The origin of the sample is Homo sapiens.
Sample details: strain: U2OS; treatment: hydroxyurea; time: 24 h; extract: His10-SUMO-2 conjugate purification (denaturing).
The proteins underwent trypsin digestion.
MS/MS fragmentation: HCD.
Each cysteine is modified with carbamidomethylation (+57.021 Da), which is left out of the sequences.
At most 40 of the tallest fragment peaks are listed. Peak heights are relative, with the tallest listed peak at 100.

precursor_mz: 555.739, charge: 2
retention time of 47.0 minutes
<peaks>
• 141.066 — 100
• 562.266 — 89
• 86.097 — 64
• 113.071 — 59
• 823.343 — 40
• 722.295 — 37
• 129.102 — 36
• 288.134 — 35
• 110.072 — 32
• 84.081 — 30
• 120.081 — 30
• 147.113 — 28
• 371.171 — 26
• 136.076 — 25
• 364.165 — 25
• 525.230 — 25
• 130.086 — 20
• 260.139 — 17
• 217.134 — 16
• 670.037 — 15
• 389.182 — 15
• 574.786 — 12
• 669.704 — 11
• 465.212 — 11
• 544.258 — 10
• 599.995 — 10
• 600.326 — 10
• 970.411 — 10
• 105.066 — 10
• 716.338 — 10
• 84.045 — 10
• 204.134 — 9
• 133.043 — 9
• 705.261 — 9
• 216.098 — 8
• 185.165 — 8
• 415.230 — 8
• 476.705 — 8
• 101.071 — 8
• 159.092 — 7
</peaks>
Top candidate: [+43.0058]-PFTCPTCGK
Confidence: high, 99%
Mods: carbamylation on the N-terminus; Chemical formula: C46H71N13O15S2; Theoretical neutral mass: 1109.4634 Da; Explained intensity: 68%; Bonds covered: 8 of 8; Measured neutral mass: 1109.463 Da; Residues whose order the peaks leave open: none
Peak labels:
<peaks>
• 141.066 — 100 (b1+)
• 562.266 — 89 (y5+)
• 86.097 — 64 (unknown)
• 113.071 — 59 (a1+)
• 823.343 — 40 (y7+)
• 722.295 — 37 (y6+)
• 129.102 — 36 (y1-H2O+)
• 288.134 — 35 (b2+)
• 110.072 — 32 (unknown)
• 84.081 — 30 (imm(K-NH3))
• 120.081 — 30 (imm(F))
• 147.113 — 28 (y1+)
• 371.171 — 26 (b3-H2O+)
• 136.076 — 25 (unknown)
• 364.165 — 25 (y3+)
• 525.230 — 25 (unknown)
• 130.086 — 20 (y1-NH3+)
• 260.139 — 17 (a2+)
• 217.134 — 16 (unknown)
• 670.037 — 15 (unknown)
• 389.182 — 15 (b3+)
• 574.786 — 12 (unknown)
• 669.704 — 11 (unknown)
• 465.212 — 11 (y4+)
• 544.258 — 10 (y5-H2O+)
• 599.995 — 10 (unknown)
• 600.326 — 10 (unknown)
• 970.411 — 10 (y8+)
• 105.066 — 10 (unknown)
• 716.338 — 10 (unknown)
• 84.045 — 10 (unknown)
• 204.134 — 9 (y2+)
• 133.043 — 9 (imm(C(cam)))
• 705.261 — 9 (unknown)
• 216.098 — 8 (unknown)
• 185.165 — 8 (unknown)
• 415.230 — 8 (unknown)
• 476.705 — 8 (y8-H2O++)
• 101.071 — 8 (unknown)
• 159.092 — 7 (unknown)
</peaks>